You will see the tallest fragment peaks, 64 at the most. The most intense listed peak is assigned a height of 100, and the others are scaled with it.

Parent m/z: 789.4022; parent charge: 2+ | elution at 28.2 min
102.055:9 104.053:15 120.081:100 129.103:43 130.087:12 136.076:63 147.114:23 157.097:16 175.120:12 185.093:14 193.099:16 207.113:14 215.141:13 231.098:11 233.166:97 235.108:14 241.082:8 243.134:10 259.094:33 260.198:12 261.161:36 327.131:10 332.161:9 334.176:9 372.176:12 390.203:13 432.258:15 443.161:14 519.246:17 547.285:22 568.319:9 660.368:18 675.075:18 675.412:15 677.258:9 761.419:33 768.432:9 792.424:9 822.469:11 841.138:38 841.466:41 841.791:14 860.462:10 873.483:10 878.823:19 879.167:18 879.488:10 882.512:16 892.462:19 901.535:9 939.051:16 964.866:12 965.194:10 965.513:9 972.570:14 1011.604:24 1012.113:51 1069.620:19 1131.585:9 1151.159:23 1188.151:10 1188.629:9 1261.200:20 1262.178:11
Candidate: [Gln->pyro-Glu]-QAMEYAIDKDALVK
Certainty: 90%
Molecular formula: C70H112N16O23S
Calculated monoisotopic mass: 1576.7807 Da
Intensity explained: 17%
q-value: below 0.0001
Source protein: Heme-binding protein A (DEACI_2838, A0A8S0Y3K4)
Protein positions: 334-347
Protein's organism: Acididesulfobacillus acetoxydans
Ions assigned: imm. Y at 136.08 | y1-H2O at 129.10 | y1 at 147.11 | imm. M at 104.05 | y9 at 972.57 | b4 at 443.16 | y1-NH3 at 130.09 | y8 at 901.54 | b6 at 677.26 | imm. E at 102.06 | y10++ at 568.32

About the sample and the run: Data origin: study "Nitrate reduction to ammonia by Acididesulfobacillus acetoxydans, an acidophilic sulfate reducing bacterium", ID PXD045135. The material is from Acididesulfobacillus acetoxydans. Digestion protease: trypsin. Note that the data were acquired on Orbitrap Exploris 480 with HCD fragmentation.